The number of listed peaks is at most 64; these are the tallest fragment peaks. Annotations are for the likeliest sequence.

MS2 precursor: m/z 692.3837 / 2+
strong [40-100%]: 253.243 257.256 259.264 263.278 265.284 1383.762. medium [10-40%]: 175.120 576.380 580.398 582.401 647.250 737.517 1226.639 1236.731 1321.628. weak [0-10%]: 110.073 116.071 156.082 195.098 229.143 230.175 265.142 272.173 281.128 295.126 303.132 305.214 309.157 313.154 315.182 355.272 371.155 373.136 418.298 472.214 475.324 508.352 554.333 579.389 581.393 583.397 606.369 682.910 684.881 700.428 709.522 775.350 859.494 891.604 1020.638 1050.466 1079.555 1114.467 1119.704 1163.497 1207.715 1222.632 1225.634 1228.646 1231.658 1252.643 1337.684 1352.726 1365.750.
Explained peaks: y(6) (647.250), b(1) +(tmtpro)-K(tmtpro) (737.517), b(3) +PG (891.604), b(4) +E (1020.638), b(5) 2+ +S (554.333), b(6) +E (1236.731), a(1) (709.522), p (1383.762), whole tag (305.214)
Top candidate: (tmtpro)-K(tmtpro)PGESEE
Certainty: probable, 90%
Mods: a TMTpro tag on the N-terminus and a TMTpro tag on K1
Precursor mass error: -0.7 ppm
Explained intensity: 17%
Bonds covered: 5 of 6
From protein: T-complex protein 1 subunit epsilon (Cct5, G3H7K5)
Protein positions: 535-541
Protein's organism: Cricetulus griseus
Neutral mass: 1382.753 Da
Residues the ladder does not order: P2-G3

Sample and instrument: The specimen is from Cricetulus griseus. Sample details: run type: fraction series; strain: CHO-K1 GS; material: cells; extract: tryptic peptides, high pH reversed-phase fraction; fraction: fraction 2. Proteins were proteolysed with trypsin. Note that the instrument was timsTOF Pro.